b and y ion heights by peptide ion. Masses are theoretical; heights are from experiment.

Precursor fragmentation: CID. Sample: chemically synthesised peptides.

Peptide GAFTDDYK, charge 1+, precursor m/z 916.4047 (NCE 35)
<pre>
859.3832 : 7 "y7"
788.3461 : 99 "y6"
770.2991 : 100 "b7"
641.2777 : 73 "y5"
607.2358 : 36 "b6"
540.2300 : 35 "y4"
492.2089 : 19 "b5"
425.2031 : 65 "y3"
377.1819 : 17 "b4"
310.1761 : 81 "y2"
276.1343 : 5 "b3"
</pre>

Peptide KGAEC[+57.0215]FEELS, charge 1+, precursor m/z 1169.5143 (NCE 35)
<pre>
1064.4717 : 100 "b9"
1041.4193 : 2 "y9"
951.3876 : 30 "b8"
822.3451 : 17 "b7"
693.3025 : 7 "b6"
546.2341 : 3 "b5"
</pre>

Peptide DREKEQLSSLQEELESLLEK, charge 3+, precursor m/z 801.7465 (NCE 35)
<pre>
1504.7740 : 16 "y13"
1443.7074 : 4 "b12"
1417.7421 : 18 "y12"
1330.7101 : 16 "y11"
1314.6648 : 6 "b11"
1217.6260 : 59 "y10"
1186.6062 : 24 "b10"
1144.6027 : 2 "y19^2+"
1129.0634 : 57 "b19^2+"
1089.5674 : 100 "y9"
1073.5222 : 18 "b9"
1066.5521 : 8 "y18^2+"
1064.5420 : 45 "b18^2+"
1008.0000 : 27 "b17^2+"
986.4902 : 25 "b8"
960.5248 : 69 "y8"
951.4580 : 39 "b16^2+"
937.9833 : 14 "y16^2+"
907.9420 : 33 "b15^2+"
899.4581 : 37 "b7"
873.4620 : 18 "y15^2+"
843.4207 : 35 "b14^2+"
831.4822 : 51 "y7"
786.3741 : 75 "b6"
752.8907 : 16 "y13^2+"
722.3574 : 41 "b12^2+"
718.3981 : 73 "y6"
709.3747 : 22 "y12^2+"
665.8586 : 10 "y11^2+"
658.3155 : 39 "b5"
657.8361 : 37 "b11^2+"
609.3167 : 10 "y10^2+"
593.8068 : 22 "b10^2+"
589.3555 : 61 "y5"
545.2874 : 6 "y9^2+"
537.2647 : 8 "b9^2+"
529.2729 : 22 "b4"
502.3235 : 18 "y4"
493.7487 : 14 "b8^2+"
480.7661 : 6 "y8^2+"
450.2327 : 20 "b7^2+"
416.2448 : 6 "y7^2+"
401.1779 : 8 "b3"
393.6907 : 4 "b6^2+"
389.2395 : 24 "y3"
359.7027 : 4 "y6^2+"
329.6614 : 4 "b5^2+"
276.1554 : 12 "y2"
272.1353 : 4 "b2"
</pre>

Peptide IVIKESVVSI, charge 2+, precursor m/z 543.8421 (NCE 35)
<pre>
973.5928 : 2 "y9"
955.5823 : 16 "b9"
874.5244 : 59 "y8"
868.5502 : 100 "b8"
769.4818 : 24 "b7"
761.4404 : 11 "y7"
670.4134 : 10 "b6"
633.3454 : 4 "y6"
583.3813 : 2 "b5"
504.3028 : 4 "y5"
487.3000 : 6 "y9^2+"
478.2948 : 41 "b9^2+"
454.3388 : 6 "b4"
437.7658 : 4 "y8^2+"
434.7787 : 6 "b8^2+"
417.2708 : 5 "y4"
385.2445 : 5 "b7^2+"
335.7103 : 1 "b6^2+"
326.2438 : 5 "b3"
318.2024 : 9 "y3"
219.1339 : 38 "y2"
213.1598 : 16 "b2"
</pre>

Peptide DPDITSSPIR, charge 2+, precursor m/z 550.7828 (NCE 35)
<pre>
926.4465 : 2 "b9"
888.4785 : 6 "y8"
773.4516 : 10 "y7"
716.3098 : 4 "b7"
660.3675 : 100 "y6"
629.2777 : 4 "b6"
559.3198 : 25 "y5"
542.2457 : 35 "b5"
493.2693 : 6 "y9^2+"
472.2878 : 13 "y4"
441.1980 : 36 "b4"
385.2558 : 10 "y3"
328.1139 : 32 "b3"
213.0870 : 4 "b2"
175.1190 : 1 "y1"
</pre>

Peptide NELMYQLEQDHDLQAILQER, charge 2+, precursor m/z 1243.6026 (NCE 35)
<pre>
1998.9879 : 13 "y16"
1941.9011 : 37 "b16"
1835.9246 : 12 "y15"
1828.8170 : 19 "b15"
1757.7799 : 33 "b14"
1707.8661 : 61 "y14"
1629.7213 : 27 "b13"
1594.7820 : 77 "y13"
1516.6373 : 52 "b12"
1465.7394 : 62 "y12"
1401.6104 : 25 "b11"
1337.6808 : 67 "y11"
1264.5514 : 7 "b10"
1222.6538 : 100 "y10"
1186.5812 : 13 "y19^2+"
1149.5245 : 6 "b9"
1122.0599 : 65 "y18^2+"
1092.0255 : 1 "b18^2+"
1085.5950 : 65 "y9"
1065.5178 : 44 "y17^2+"
1021.4659 : 11 "b8"
999.9976 : 30 "y16^2+"
971.4542 : 39 "b16^2+"
970.5680 : 96 "y8"
918.4659 : 10 "y15^2+"
914.9122 : 2 "b15^2+"
892.4233 : 11 "b7"
857.4839 : 46 "y7"
854.4366 : 11 "y14^2+"
815.3643 : 1 "b13^2+"
797.8947 : 2 "y13^2+"
779.3392 : 9 "b6"
733.3734 : 2 "y12^2+"
729.4254 : 53 "y6"
701.3088 : 1 "b11^2+"
669.3441 : 1 "y11^2+"
658.3882 : 27 "y5"
651.2807 : 7 "b5"
611.8306 : 1 "y10^2+"
545.3042 : 54 "y4"
488.2173 : 7 "b4"
432.2201 : 14 "y3"
357.1768 : 6 "b3"
</pre>

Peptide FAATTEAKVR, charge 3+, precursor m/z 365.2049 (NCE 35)
<pre>
473.7694 : 31 "y9^2+"
438.2509 : 100 "y8^2+"
402.7323 : 8 "y7^2+"
352.2085 : 3 "y6^2+"
274.1874 : 2 "y2"
237.1634 : 5 "y4^2+"
219.1128 : 12 "b2"
175.1190 : 2 "y1"
</pre>

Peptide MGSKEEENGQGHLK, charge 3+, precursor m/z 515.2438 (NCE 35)
<pre>
905.3669 : 2 "b8"
791.3240 : 7 "b7"
753.4002 : 5 "y7"
706.8419 : 100 "y13^2+"
699.3093 : 27 "b13^2+"
678.3311 : 15 "y12^2+"
662.2814 : 4 "b6"
642.7673 : 12 "b12^2+"
639.3573 : 11 "y6"
634.8151 : 7 "y11^2+"
582.3358 : 5 "y5"
570.7676 : 2 "y10^2+"
545.7271 : 1 "b10^2+"
533.2388 : 2 "b5"
506.2463 : 11 "y9^2+"
481.6978 : 4 "b9^2+"
454.2773 : 13 "y4"
453.1871 : 4 "b8^2+"
441.7250 : 3 "y8^2+"
397.2558 : 2 "y3"
396.1656 : 2 "b7^2+"
377.2037 : 10 "y7^2+"
320.1823 : 4 "y6^2+"
260.1969 : 4 "y2"
189.0692 : 2 "b2"
</pre>

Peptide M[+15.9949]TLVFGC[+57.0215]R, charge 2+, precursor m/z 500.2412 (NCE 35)
<pre>
852.4396 : 3 "y7"
825.3633 : 2 "b7"
751.3920 : 31 "y6"
638.3079 : 72 "y5"
608.3112 : 9 "b5"
539.2395 : 100 "y4"
461.2428 : 37 "b4"
426.7234 : 1 "y7^2+"
392.1711 : 31 "y3"
362.1744 : 28 "b3"
335.1496 : 4 "y2"
249.0903 : 30 "b2"
175.1190 : 6 "y1"
</pre>

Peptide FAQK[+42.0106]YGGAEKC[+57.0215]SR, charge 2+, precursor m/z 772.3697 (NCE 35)
<pre>
1369.6205 : 3 "b12"
1325.6267 : 3 "y11"
1282.5885 : 5 "b11"
1197.5681 : 31 "y10"
1122.5579 : 3 "b10"
1027.4625 : 89 "y9"
994.4629 : 7 "b9"
865.4203 : 32 "b8"
864.3992 : 100 "y8"
807.3777 : 18 "y7"
794.3832 : 2 "b7"
750.3563 : 16 "y6"
737.3617 : 4 "b6"
698.8355 : 24 "y12^2+"
680.3402 : 15 "b5"
679.3192 : 19 "y5"
663.3170 : 34 "y11^2+"
599.2877 : 16 "y10^2+"
550.2766 : 27 "y4"
517.2769 : 17 "b4"
514.2349 : 2 "y9^2+"
497.7351 : 2 "b9^2+"
433.2138 : 1 "b8^2+"
432.7032 : 2 "y8^2+"
422.1816 : 15 "y3"
404.1925 : 3 "y7^2+"
369.1845 : 3 "b6^2+"
347.1714 : 8 "b3"
262.1510 : 3 "y2"
</pre>

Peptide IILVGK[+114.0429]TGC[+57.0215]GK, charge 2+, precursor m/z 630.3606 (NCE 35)
<pre>
1113.6085 : 7 "b10"
1056.5870 : 5 "b9"
1033.5459 : 38 "y9"
920.4619 : 46 "y8"
896.5564 : 3 "b8"
839.5349 : 7 "b7"
821.3934 : 100 "y7"
764.3719 : 13 "y6"
738.4872 : 10 "b6"
573.8186 : 48 "y10^2+"
528.7972 : 23 "b9^2+"
522.2341 : 21 "y5"
517.2766 : 94 "y9^2+"
496.3493 : 3 "b5"
460.7346 : 11 "y8^2+"
439.3279 : 10 "b4"
421.1864 : 13 "y4"
411.2003 : 21 "y7^2+"
369.7473 : 4 "b6^2+"
364.1649 : 5 "y3"
340.2595 : 30 "b3"
227.1754 : 26 "b2"
204.1343 : 2 "y2"
</pre>

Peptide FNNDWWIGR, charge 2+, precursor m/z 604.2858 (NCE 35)
<pre>
1060.4958 : 15 "y8"
1033.4526 : 9 "b8"
976.4312 : 21 "b7"
946.4530 : 66 "y7"
863.3471 : 21 "b6"
832.4100 : 36 "y6"
717.3831 : 58 "y5"
677.2678 : 27 "b5"
531.3038 : 100 "y4"
530.7516 : 27 "y8^2+"
491.1885 : 45 "b4"
473.7301 : 18 "y7^2+"
416.7086 : 3 "y6^2+"
376.1616 : 10 "b3"
359.1952 : 7 "y5^2+"
345.2245 : 45 "y3"
262.1186 : 30 "b2"
232.1404 : 45 "y2"
175.1190 : 7 "y1"
</pre>